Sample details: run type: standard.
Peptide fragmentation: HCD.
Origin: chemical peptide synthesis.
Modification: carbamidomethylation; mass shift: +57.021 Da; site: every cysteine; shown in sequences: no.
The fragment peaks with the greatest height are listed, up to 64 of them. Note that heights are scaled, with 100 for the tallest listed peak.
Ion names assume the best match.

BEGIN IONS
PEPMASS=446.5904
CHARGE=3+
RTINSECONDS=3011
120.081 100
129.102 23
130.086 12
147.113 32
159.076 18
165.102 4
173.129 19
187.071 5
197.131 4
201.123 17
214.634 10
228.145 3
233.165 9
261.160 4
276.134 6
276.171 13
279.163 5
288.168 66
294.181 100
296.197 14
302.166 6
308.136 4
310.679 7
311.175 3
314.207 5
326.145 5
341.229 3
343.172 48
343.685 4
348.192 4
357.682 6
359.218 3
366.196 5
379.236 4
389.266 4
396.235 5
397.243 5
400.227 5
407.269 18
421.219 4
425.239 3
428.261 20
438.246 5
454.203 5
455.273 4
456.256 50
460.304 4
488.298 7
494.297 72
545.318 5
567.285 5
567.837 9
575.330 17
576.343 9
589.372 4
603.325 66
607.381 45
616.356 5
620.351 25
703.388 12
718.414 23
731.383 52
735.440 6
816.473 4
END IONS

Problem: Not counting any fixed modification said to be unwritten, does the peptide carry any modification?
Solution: No, none.

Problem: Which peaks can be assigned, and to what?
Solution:
* 147.113 = y1 +K
* 294.181 = y2 +F
* 407.269 = y3 +I
* 494.297 = y4 +S
* 607.381 = y5 +L
* 735.440 = y6 +Q
* 187.071 = b2 +DA
* 343.172 = b3 +R
* 456.256 = b4 +I
* 603.325 = b5 +F
* 302.166 = b5^2+
* 731.383 = b6 +Q
* 366.196 = b6^2+
* 129.102 = y1-18
* 130.086 = y1-17
* 276.171 = y2-18
* 589.372 = y5-18
* 718.414 = y6-17
* 359.218 = y6-18^2+
* 567.837 = y9-17^2+
* 326.145 = b3-17
* 438.246 = b4-18
* 357.682 = b6-17^2+
* 159.076 = a2
* 428.261 = a4
* 575.330 = a5
* 703.388 = a6
* 173.129 = LS-28 internal
* 201.123 = LS internal
* 228.145 = AR internal
* 233.165 = IF-28 internal
* 261.160 = IF internal
* 276.134 = FQ internal
* 296.197 = LSI-18 internal
* 314.207 = LSI internal
* 341.229 = ARI internal
* 348.192 = SIF internal
* 488.298 = ARIF internal
* 545.318 = RIFQ internal
* 120.081 = imm(F)

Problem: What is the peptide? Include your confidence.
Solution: DARIFQLSIFK (confidence 0.99)

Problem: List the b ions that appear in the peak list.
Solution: b2, b3, b4, b5 and b6.

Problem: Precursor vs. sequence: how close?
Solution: Since the calculated m/z is 446.5907, the error works out to -0.7 ppm.

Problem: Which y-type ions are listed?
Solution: y1, y2, y3, y4, y5 and y6.